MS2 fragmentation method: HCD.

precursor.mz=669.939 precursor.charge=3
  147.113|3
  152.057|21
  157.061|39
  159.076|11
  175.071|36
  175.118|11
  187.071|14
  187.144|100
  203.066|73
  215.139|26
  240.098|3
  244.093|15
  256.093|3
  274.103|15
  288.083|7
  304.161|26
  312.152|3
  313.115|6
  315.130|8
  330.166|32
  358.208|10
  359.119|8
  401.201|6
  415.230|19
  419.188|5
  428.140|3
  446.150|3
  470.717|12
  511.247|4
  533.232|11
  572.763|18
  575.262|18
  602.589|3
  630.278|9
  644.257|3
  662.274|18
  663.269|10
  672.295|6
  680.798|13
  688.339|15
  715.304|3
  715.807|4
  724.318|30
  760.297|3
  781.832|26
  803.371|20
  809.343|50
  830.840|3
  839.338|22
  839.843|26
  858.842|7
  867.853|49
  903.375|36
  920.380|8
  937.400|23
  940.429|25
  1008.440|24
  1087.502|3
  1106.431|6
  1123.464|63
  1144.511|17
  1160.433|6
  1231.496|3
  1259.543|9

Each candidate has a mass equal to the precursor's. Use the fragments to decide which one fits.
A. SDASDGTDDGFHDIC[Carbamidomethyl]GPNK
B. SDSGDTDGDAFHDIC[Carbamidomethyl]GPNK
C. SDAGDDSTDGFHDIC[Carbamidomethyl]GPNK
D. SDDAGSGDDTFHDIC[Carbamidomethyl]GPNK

Choice C (SDAGDDSTDGFHDIC[Carbamidomethyl]GPNK).

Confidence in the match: 99%
What each peak is:
147.113,y1
358.208,y3
415.230,y4
575.262,y5
688.339,y6
803.371,y7
940.429,y8
470.717,y8(2+)
1087.502,y9
1144.511,y10
572.763,y10(2+)
1259.543,y11
630.278,y11(2+)
680.798,y12(2+)
724.318,y13(2+)
781.832,y14(2+)
839.338,y15(2+)
867.853,y16(2+)
903.375,y17(2+)
602.589,y17(3+)
203.066,b2
274.103,b3
446.150,b5
672.295,y12-17(2+)
715.304,y13-18(2+)
715.807,y13-17(2+)
830.840,y15-17(2+)
858.842,y16-18(2+)
256.093,b3-18
313.115,b4-18
428.140,b5-18
175.071,a2
159.076,int(DA-28)
187.071,int(DA)
244.093,int(DAG)
288.083,int(GDD)
359.119,int(DAGD)
839.843,y15(2+) M+1
Looks chimeric with: TLDAQFENDER (2+, m/z 669.30): y1 175.118, b2 215.139, y2 304.161, b3 330.166, b4 401.201, y3 419.188, y4 533.232, y5 662.274, y6 809.343, y7 937.400, y8 1008.440, y9 1123.464